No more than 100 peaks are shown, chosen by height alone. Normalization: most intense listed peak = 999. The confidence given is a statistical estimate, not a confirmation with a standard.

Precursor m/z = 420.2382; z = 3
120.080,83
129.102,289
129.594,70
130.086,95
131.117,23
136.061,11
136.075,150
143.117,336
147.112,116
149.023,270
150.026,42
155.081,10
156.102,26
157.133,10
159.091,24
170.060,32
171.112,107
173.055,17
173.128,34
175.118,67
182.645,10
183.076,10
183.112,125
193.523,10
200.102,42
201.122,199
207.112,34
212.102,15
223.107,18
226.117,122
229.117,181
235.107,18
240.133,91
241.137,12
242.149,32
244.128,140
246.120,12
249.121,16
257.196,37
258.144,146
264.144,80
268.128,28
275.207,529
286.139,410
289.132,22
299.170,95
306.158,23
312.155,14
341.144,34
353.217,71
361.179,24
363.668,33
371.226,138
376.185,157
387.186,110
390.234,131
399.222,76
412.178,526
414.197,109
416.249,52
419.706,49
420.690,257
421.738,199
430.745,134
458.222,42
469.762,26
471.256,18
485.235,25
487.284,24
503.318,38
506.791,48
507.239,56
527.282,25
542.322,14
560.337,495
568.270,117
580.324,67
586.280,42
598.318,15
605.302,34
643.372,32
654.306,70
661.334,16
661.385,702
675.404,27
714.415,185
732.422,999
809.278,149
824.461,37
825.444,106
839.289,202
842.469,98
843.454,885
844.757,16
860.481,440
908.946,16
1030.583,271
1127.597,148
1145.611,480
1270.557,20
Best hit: IDGIQATGLDKK (prob. 0.99)
Chemical formula: C54H95N15O19
Calculated monoisotopic mass: 1257.6929 Da
Mass error: -0.1 ppm
Matched intensity: 68%
Bonds covered: 11 of 11
Identified fragments: 129.10: y1-H2O+, 129.59: y2-NH3++, 130.09: y1-NH3+, 143.12: GI-CO internal, 147.11: y1+, 171.11: GI internal, 173.06: DG internal, 200.10: QA internal, 201.12: a2+, 229.12: b2+, 242.15: IQ internal, 244.13: DK internal, 257.20: y2-H2O+, 258.14: a3+, 268.13: b3-H2O+, 275.21: y2+, 286.14: b3+, 299.17: GIQ internal, 371.23: a4+, 387.19: TGLD internal, 390.23: y3+, 399.22: b4+, 414.20: DGIQ internal, 430.75: y8++, 487.28: y9++, 503.32: y4+, 506.79: y10-H2O++, 527.28: b5+, 542.32: y5-H2O+, 560.34: y5+, 598.32: b6+, 643.37: y6-H2O+, 661.39: y6+, 714.42: y7-H2O+, 732.42: y7+, 842.47: y8-H2O+, 843.45: y8-NH3+, 860.48: y8+, 1030.58: y10+, 1127.60: y11-H2O+, 1145.61: y11+

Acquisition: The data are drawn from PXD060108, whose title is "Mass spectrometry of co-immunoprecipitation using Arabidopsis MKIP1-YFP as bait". The sample under study is from Arabidopsis thaliana. The sample: strain: Col-0; extract: anti-YFP co-immunoprecipitate. Enzyme used for proteolysis: trypsin. Instrument = Q Exactive. Fragment peaks have been charge-reduced to 1+ wherever their charge could be determined.